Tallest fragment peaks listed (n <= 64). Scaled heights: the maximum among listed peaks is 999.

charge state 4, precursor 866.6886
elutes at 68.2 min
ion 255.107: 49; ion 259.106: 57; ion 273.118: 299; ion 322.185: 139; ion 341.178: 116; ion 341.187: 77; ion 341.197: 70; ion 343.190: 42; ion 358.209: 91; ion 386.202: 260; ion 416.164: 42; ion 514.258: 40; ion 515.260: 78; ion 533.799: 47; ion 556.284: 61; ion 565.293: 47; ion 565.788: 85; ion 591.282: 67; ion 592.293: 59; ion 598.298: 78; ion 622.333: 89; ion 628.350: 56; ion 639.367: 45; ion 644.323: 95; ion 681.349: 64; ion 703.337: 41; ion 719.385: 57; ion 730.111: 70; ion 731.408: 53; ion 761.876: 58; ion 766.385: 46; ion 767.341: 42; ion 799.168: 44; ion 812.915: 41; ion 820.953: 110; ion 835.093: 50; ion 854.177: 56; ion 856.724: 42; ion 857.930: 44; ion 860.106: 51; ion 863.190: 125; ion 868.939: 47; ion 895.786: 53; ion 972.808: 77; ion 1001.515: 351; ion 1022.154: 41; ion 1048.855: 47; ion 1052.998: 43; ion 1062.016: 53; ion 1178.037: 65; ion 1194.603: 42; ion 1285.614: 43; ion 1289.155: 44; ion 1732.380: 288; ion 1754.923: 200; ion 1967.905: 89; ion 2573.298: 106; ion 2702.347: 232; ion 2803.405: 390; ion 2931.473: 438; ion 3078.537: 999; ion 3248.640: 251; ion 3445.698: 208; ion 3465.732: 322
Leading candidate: TNGIFQTQADIDNYKNAAGVVIQ(deam)PNAKPGDFR
Assignment confidence: low
Alternative assignments: TNGIFQTQADIDNYKN(deam)AAGVVIQPNAKPGDFR - very low
Observed mass: 3462.725 Da
Annotation (top candidate): 322.19 is y2 +FR | 591.28 is y5 +PGD | 719.39 is y6 +K | 1001.52 is y9 +PNA | 565.79 is y10++ +Q(deam) | 622.33 is y11++ +I | 820.95 is y16++ | 1754.92 is y17 +N | 628.35 is y18+++ +K | 1194.60 is y22++ | 835.09 is y23+++ +D | 2702.35 is y25 +QA | 2803.41 is y26 +T | 2931.47 is y27 +Q | 3078.54 is y28 +F | 3248.64 is y30 +GI | 812.92 is y30++++ | 273.12 is b3 +TNG | 386.20 is b4 +I | 255.11 is b3-H2O | 515.26 is b5-H2O | 1053.00 is b20-NH3++ | 358.21 is a4 | 1732.38 is parent++

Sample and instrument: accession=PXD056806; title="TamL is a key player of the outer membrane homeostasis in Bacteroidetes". The sample derives from Flavobacterium johnsoniae. Experimental condition: medium: CYE medium. Cleaved with trypsin. The measurements were made on timsTOF Pro.